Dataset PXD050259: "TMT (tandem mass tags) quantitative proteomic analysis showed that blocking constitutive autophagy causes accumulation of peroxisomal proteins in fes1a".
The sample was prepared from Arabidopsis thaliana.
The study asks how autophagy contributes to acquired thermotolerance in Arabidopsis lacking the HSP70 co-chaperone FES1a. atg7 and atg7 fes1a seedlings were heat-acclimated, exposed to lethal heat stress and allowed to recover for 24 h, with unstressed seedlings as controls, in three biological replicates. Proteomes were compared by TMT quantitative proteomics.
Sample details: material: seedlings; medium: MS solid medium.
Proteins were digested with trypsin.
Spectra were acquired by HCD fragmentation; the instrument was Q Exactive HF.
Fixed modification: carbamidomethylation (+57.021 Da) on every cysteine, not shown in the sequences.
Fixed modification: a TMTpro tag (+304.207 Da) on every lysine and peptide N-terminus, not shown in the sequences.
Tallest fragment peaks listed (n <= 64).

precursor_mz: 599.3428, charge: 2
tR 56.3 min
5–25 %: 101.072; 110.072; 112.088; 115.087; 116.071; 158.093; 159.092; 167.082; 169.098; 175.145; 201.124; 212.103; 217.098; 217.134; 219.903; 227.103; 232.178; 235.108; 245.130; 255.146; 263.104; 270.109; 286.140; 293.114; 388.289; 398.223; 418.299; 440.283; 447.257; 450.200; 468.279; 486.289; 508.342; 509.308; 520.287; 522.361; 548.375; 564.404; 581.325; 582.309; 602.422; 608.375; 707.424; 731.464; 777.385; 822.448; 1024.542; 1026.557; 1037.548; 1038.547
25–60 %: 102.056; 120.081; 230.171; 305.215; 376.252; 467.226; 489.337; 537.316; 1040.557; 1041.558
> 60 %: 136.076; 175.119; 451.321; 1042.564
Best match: ALLEYER (95%)
Mods: only the fixed ones | Elemental formula: C48[13C]7H89N11[15N]2O16 | Theoretical neutral mass: 1196.6726 Da | Intensity explained: 32% | Bonds covered: 5 of 6 | Precursor neutral mass: 1196.671 Da
Annotated peaks:
* 102.056 = imm E
* 112.088 = imm R-NH3
* 136.076 = imm Y
* 158.093 = y1-NH3
* 175.119 = y1
* 305.215 = intact tag
* 376.252 = b1
* 450.200 = y3-NH3
* 467.226 = y3
* 489.337 = b2
* 602.422 = b3
* 731.464 = b4